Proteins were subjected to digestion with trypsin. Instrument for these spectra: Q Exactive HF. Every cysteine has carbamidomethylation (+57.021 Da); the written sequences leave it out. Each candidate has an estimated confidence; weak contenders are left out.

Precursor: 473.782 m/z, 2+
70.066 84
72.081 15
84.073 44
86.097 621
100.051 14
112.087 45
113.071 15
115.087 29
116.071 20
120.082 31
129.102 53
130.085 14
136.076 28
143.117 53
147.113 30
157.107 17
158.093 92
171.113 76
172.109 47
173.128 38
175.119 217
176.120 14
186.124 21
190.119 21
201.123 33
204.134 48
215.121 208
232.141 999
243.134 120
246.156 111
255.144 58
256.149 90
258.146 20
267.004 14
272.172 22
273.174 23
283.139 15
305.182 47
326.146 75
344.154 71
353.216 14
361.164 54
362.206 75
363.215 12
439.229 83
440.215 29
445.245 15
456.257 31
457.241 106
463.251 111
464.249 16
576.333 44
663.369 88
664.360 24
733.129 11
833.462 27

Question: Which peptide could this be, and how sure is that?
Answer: LGLSLTGTGK (confident, 99%)

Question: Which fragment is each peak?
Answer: 86.097 (imm L/I), 129.102 (y1-H2O), 130.085 (y1-NH3), 143.117 (a2), 147.113 (y1), 171.113 (b2), 186.124 (y2-H2O), 204.134 (y2), 258.146 (internal GLS), 305.182 (y3), 353.216 (b4-H2O), 362.206 (y4), 445.245 (y5-H2O), 463.251 (y5), 576.333 (y6), 663.369 (y7)

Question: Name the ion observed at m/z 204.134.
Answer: m/z 204.134 = y2; the last 2 residues (GK), charge 1+.

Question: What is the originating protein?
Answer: Small ribosomal subunit protein uS4 (rpsD, P66565), residues 15 to 24.

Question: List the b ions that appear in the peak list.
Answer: b2.

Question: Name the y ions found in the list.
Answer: y1, y2, y3, y4, y5, y6 and y7.